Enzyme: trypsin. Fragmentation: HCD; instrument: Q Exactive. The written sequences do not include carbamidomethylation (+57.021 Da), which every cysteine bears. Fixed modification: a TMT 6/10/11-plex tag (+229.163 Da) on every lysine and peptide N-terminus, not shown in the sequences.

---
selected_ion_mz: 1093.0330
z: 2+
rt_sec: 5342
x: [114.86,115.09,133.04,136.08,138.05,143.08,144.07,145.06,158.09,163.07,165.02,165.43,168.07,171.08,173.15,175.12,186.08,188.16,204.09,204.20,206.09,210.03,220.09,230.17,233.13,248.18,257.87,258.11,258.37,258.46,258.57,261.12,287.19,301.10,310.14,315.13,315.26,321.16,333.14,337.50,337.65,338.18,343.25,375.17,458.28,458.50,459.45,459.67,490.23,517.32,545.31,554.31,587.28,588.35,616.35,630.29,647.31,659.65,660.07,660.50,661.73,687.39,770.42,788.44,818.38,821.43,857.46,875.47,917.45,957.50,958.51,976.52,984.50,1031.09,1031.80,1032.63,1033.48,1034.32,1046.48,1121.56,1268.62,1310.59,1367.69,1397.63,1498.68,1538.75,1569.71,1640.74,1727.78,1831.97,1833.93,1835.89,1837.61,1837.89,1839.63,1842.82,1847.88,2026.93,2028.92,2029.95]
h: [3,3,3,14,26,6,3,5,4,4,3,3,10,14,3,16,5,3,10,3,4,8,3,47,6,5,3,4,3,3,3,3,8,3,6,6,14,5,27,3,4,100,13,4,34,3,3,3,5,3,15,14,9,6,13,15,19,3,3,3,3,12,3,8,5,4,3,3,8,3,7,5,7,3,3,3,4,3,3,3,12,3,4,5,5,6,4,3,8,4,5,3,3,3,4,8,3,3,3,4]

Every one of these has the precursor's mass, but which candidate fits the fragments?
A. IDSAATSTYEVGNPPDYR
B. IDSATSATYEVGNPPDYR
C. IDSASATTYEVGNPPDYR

A, which is IDSAATSTYEVGNPPDYR. Looking at matched b and y ions, we get 25 for A, 21 for B and 21 for C.

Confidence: firm
Peak assignments: int. AA-CO = 115.09 | Y immonium = 136.08 | int. AA = 143.08 | y1-NH3 = 158.09 | y1 = 175.12 | tag ion = 230.17 | int. PPD = 310.14 | a1 = 315.26 | y2-NH3 = 321.16 | y2 = 338.18 | b1 = 343.25 | b2 = 458.28 | a3 = 517.32 | b3 = 545.31 | a4 = 588.35 | b4 = 616.35 | y5-NH3 = 630.29 | y5 = 647.31 | b5 = 687.39 | b6-H2O = 770.42 | b6 = 788.44 | y7 = 818.38 | b7-H2O = 857.46 | b7 = 875.47 | y8 = 917.45 | b8-H2O = 958.51 | b8 = 976.52 | y9 = 1046.48 | b9-H2O = 1121.56 | b10 = 1268.62 | y11 = 1310.59 | b11 = 1367.69 | y12 = 1397.63 | y13 = 1498.68 | b13 = 1538.75 | y14 = 1569.71 | y15 = 1640.74 | y16 = 1727.78 | y17 = 1842.82 | b16 = 1847.88